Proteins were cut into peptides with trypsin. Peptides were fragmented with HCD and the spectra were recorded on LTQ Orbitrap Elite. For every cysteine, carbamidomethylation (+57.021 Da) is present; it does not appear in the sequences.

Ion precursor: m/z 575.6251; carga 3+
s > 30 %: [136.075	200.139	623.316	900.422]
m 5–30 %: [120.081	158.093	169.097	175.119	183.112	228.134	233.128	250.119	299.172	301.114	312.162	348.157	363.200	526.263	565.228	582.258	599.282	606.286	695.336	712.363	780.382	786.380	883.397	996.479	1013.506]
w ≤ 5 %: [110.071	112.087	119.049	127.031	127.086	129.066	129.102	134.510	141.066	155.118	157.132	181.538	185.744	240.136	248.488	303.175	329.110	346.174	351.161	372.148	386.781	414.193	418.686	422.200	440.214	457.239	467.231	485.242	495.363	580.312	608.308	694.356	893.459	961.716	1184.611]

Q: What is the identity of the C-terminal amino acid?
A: Arginine (R).

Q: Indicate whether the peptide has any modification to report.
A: Nope.

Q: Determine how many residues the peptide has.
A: The peptide has 15 residues.

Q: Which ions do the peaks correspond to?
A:
175.119 → y1
363.200 → y3
526.263 → y4
623.316 → y5
312.162 → y5++
786.380 → y6
900.422 → y7
1013.506 → y8
228.134 → b2
299.172 → b3
599.282 → b6
712.363 → b7
158.093 → y1-NH3
346.174 → y3-NH3
606.286 → y5-NH3
883.397 → y7-NH3
996.479 → y8-NH3
582.258 → b6-NH3
694.356 → b7-H2O
695.336 → b7-NH3
200.139 → a2
301.114 → internal-DQG
348.157 → internal-PYS
112.087 → imm. R-NH3
136.075 → imm. Y

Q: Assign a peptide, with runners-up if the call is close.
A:
1. NLADQGIINYPYSTR (confidence 0.99)